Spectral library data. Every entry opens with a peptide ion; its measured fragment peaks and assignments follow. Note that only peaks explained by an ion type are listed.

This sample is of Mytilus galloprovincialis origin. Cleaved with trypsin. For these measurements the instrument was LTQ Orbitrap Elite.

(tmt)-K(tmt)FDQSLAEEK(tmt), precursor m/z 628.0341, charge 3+
230.170 930 intact tag
329.181 38 int QSL
376.276 316 y1
505.317 209 y2
523.803 55 b5-18^2
587.427 73 b1
616.348 41 y3-18
634.360 259 y3
705.397 426 y4
818.481 98 y5
849.522 999 b3
905.511 120 y6
977.581 245 b4
1033.562 123 y7
1064.609 389 b5
1148.597 53 y8
1149.702 124 a6
1177.693 128 b6
1248.732 95 b7
1295.660 65 y9
Confidence: firm